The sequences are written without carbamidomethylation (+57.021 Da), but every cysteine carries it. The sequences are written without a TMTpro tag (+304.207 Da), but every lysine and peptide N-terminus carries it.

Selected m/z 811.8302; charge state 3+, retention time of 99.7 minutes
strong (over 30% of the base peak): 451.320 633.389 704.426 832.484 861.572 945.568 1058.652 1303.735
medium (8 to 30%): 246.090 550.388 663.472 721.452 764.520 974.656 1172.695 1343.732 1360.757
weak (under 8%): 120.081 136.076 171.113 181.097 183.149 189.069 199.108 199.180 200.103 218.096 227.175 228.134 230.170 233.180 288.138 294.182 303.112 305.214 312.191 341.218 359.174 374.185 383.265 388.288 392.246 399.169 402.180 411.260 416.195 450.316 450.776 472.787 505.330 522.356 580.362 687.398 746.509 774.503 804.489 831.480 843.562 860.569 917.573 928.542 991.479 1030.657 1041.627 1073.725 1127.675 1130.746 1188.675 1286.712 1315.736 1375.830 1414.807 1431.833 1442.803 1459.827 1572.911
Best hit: SLQAQLINMGVIPTLVK
Match confidence: near certain, 99%
Formula: C98[13C]14H195N23[15N]4O29S
Monoisotopic mass: 2432.4686 Da
Cleavages seen: 16 of 16
From protein: Rap1 GTPase-GDP dissociation stimulator 1 (Rap1gds1, A0A0G2K1D2)
Protein's organism: Rattus norvegicus
Neutral mass: 2432.469 Da
Cleavage: one end was not made by the enzyme
Matched peaks: y_1+ at 451.32; y_2+ at 550.39; y_3+ at 663.47; y_4+ at 764.52; y_5+ at 861.57; y_6+ at 974.66; y_7+ at 1073.73; y_8+ at 1130.75; y_10+ at 1375.83; b_1+ at 392.25; b_2+ at 505.33; b_3+ at 633.39; b_4+ at 704.43; b_5+ at 832.48; b_6+ at 945.57; b_7+ at 1058.65; b_8+ at 1172.70; b_9+ at 1303.74; b_10+ at 1360.76; b_11+ at 1459.83; b_12+ at 1572.91; y_4-H2O+ at 746.51; y_5-H2O+ at 843.56; b_4-NH3+ at 687.40; b_6-NH3+ at 928.54; b_7-NH3+ at 1041.63; b_9-NH3+ at 1286.71; b_10-NH3+ at 1343.73; b_11-NH3+ at 1442.80; a_5+ at 804.49; a_6+ at 917.57; a_7+ at 1030.66; a_11+ at 1431.83; int. PT-CO at 171.11; int. PT-H2O at 181.10; int. MG at 189.07; int. PT at 199.11; int. LI-CO at 199.18; int. QA at 200.10; int. NM-CO at 218.10; int. LI at 227.18; int. IN at 228.13; int. NM at 246.09; int. MGV at 288.14; int. IPT-H2O at 294.18; int. NMG at 303.11; int. IPT at 312.19; int. LIN at 341.22; int. INM at 359.17; int. NMGV at 402.18; int. VIPT at 411.26; int. INMG at 416.20; intact tag at 305.21

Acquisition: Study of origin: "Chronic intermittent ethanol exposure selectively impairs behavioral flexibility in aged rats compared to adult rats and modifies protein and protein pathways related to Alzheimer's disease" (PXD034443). The sample is from Rattus norvegicus. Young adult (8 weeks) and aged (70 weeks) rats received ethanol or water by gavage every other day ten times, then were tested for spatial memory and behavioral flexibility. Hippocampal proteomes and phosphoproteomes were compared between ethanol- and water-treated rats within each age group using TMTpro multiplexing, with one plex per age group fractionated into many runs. Recorded for this sample: material: hippocampus; time: young adult (8 weeks old at start); tmt mix: ethanol gavage and water gavage rats; fraction: 24. Digestion was done with trypsin. Spectrometer: Q Exactive HF.